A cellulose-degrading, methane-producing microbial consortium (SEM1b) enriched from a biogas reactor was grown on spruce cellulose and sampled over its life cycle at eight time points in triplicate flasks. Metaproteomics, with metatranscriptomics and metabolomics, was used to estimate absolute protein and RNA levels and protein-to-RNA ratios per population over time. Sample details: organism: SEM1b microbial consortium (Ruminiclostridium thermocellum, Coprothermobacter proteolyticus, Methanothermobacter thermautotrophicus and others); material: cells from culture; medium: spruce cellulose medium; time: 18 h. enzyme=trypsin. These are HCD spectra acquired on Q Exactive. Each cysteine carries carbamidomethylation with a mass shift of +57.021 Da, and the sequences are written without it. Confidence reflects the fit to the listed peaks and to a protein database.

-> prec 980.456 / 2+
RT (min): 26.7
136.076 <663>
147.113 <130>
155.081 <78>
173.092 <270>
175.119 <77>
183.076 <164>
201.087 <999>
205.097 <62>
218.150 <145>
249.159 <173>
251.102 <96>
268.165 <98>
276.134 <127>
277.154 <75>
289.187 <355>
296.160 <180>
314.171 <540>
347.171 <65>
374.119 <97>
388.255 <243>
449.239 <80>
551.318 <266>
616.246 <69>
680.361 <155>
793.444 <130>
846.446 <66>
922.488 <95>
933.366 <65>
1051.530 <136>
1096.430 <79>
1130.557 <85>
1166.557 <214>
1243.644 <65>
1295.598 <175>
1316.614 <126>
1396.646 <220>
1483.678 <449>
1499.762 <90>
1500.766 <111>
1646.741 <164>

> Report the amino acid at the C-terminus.
Residue: lysine (K).

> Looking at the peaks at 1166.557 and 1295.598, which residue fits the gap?
Gap of 129.041 observed, consistent with residue mass 129.043 for glutamate (E).

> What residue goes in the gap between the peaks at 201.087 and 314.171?
The difference is 113.084, which corresponds to leucine or isoleucine (L/I), residue mass 113.084.

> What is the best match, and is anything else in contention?
EALYSTEDEELEYVAAK (99%)

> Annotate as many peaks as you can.
136.08 imm(Y); 147.11 y1; 173.09 a2; 183.08 b2-H2O; 201.09 b2; 218.15 y2; 249.16 int(LY-CO); 251.10 int(YS); 277.15 int(LY); 289.19 y3; 296.16 b3-H2O; 314.17 b3; 374.12 int(EDE); 388.26 y4; 551.32 y5; 680.36 y6; 793.44 y7; 922.49 y8; 1051.53 y9; 1166.56 y10; 1295.60 y11; 1396.65 y12; 1483.68 y13; 1646.74 y14

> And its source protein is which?
Putative competence-damage inducible protein (cinA, A3DEA5, Acetivibrio thermocellus), residues 247 to 263.

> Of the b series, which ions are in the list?
b2 and b3.